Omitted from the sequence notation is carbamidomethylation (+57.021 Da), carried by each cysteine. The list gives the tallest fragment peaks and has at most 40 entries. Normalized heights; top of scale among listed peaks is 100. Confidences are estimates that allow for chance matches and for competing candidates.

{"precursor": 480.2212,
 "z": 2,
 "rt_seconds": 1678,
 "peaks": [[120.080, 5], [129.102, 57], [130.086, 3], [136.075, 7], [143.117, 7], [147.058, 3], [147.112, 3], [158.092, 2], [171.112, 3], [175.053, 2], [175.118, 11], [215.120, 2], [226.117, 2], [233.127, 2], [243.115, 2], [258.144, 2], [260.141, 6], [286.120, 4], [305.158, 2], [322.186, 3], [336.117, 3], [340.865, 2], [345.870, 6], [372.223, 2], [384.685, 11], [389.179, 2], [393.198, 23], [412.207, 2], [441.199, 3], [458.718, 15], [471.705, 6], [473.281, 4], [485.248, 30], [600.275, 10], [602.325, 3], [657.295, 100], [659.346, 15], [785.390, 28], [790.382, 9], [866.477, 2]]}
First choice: (+43.01)-MKGDYFR
Posterior probability: 99%
Mods: carbamylation on the N-terminus; Chemical formula: C42H62N12O12S; Mass error: -5.5 ppm; Bonds covered: 6 of 6; Precursor neutral mass: 958.428 Da
Marked peaks: 175.12 [y1]; 322.19 [y2]; 485.25 [y3]; 600.28 [y4]; 657.30 [y5]; 785.39 [y6]; 393.20 [y6^2+]; 175.05 [b1]; 158.09 [y1-17]; 305.16 [y2-17]; 384.69 [y6-17^2+]; 286.12 [b2-17]; 147.06 [a1]; 471.71 [p-17^2+]; 336.12 [int. GDY]; 120.08 [Imm-F]; 136.08 [Imm-Y]

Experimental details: In terms of species, the sample is from Homo sapiens. The sample: run type: fraction series; strain: HEK293; material: cells; dose: 1 mg peptide; fraction: 04. Digestion of the proteins employed trypsin. For these spectra the fragmentation method was HCD.